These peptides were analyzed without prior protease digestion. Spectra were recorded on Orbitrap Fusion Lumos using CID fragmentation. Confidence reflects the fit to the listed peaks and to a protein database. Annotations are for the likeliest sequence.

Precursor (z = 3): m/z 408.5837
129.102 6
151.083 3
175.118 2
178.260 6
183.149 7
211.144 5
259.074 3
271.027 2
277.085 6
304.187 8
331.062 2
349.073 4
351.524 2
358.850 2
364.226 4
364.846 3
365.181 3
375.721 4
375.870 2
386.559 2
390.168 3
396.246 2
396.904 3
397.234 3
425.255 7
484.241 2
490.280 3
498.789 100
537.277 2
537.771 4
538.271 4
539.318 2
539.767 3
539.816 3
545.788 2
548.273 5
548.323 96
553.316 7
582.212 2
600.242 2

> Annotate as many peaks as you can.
{"y1": 175.118, "b2-NH3": 211.144, "y6++": 375.721, "y7++": 425.255, "y8-NH3++": 490.280, "y8++": 498.789, "y9-H2O++": 539.318, "y9++": 548.323}

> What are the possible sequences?
- KVFVGRFKSR | 99%

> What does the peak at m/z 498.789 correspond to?
m/z 498.789 = y8++; the last 8 residues (FVGRFKSR), charge 2+.

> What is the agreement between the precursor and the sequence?
-0.5 ppm, based on a calculated m/z of 408.5839.

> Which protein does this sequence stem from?
Polyadenylate-binding protein 1 (PABPC1, P11940), residues 167 to 176 (not unique: other genes encoding it, 1).

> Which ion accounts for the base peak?
The peak at m/z 498.789 belongs to y8++, i.e. the last 8 residues (FVGRFKSR), charge 2+.